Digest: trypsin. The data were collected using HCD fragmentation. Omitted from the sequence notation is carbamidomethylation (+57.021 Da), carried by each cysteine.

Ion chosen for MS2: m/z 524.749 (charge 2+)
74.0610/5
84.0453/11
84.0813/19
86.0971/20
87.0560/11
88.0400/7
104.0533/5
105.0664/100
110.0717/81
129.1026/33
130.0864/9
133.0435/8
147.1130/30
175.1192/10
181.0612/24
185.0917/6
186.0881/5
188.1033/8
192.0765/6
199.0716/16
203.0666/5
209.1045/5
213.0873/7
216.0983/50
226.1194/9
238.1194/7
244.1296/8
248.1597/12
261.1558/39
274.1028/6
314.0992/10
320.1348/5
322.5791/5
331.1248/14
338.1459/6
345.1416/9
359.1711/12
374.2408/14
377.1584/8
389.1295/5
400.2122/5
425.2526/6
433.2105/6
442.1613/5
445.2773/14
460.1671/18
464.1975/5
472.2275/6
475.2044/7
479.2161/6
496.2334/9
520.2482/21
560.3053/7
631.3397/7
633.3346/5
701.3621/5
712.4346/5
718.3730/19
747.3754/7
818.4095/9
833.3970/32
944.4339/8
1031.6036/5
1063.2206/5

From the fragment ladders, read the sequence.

In neutral form, the 2+ precursor at m/z 524.749 has a mass of 1047.483 Da.

y ladder (C-terminus first), start = water + proton (19.018):
y1 147.1130: +128.0952 = K
y2 261.1558: +114.0428 = N
y3 374.2408: +113.0850 = L/I
y4 445.2773: +71.0365 = A
y5 560.3053: +115.0280 = D
y6 631.3397: +71.0344 = A
y7 718.3730: +87.0333 = S
y8 833.3970: +115.0240 = D
Subtract the last y ion from the whole peptide (MH+): 215.09 = a gap that could be N + T, or Q + S

b series, N-terminal end first, starting from the mass of a proton (1.007):
b2 216.0983: +215.0910 = a gap that could be N + T, or Q + S
b3 331.1248: +115.0265 = D

These singly charged ions give only part of the sequence: [gap 215.0910]DSADALNK. Each L may be isoleucine.

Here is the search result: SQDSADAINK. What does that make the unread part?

215.0910 = SQ (calculated 215.091)
Whole peptide: calculated 1047.483 Da, measured 1047.483.

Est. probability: 99%
Interpreted peaks: 84.0453 [Imm-Q-NH3] | 84.0813 [Imm-K-NH3] | 86.0971 [Imm-L/I] | 87.0560 [Imm-N] | 88.0400 [Imm-D] | 129.1026 [y1-H2O] | 130.0864 [y1-NH3] | 147.1130 [y1] | 188.1033 [a2] | 199.0716 [b2-NH3] | 216.0983 [b2] | 244.1296 [y2-NH3] | 261.1558 [y2] | 274.1028 [internal-DSA] | 314.0992 [b3-NH3] | 331.1248 [b3] | 345.1416 [internal-SADA] | 374.2408 [y3] | 389.1295 [internal-DSAD] | 445.2773 [y4] | 472.2275 [y9-H2O++] | 560.3053 [y5] | 631.3397 [y6] | 718.3730 [y7] | 833.3970 [y8] | 944.4339 [y9-NH3]